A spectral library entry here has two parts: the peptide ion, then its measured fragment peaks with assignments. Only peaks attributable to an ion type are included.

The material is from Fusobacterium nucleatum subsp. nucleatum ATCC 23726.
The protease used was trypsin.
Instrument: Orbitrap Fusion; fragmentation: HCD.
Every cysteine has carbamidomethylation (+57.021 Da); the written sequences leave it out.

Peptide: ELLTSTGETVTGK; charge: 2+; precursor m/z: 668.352
1) 129.102=108 "y1-H2O"
2) 130.086=84 "y1-NH3"
3) 147.113=145 "y1"
4) 171.077=61 "internal TS-H2O"
5) 173.129=183 "internal TV-CO"
6) 189.087=49 "internal TS"
7) 201.124=168 "internal TV"
8) 204.135=118 "y2"
9) 215.139=999 "a2"
10) 225.124=122 "b2-H2O"
11) 243.134=474 "b2"
12) 288.120=55 "internal TGE"
13) 305.183=368 "y3"
14) 338.208=71 "b3-H2O"
15) 356.219=49 "b3"
16) 404.251=120 "y4"
17) 439.256=91 "b4-H2O"
18) 505.299=153 "y5"
19) 634.342=43 "y6"
20) 691.364=214 "y7"
21) 792.412=205 "y8"
22) 879.444=381 "y9"
23) 962.482=49 "y10-H2O"
24) 980.492=360 "y10"
25) 1093.577=120 "y11"
Estimated confidence: 99%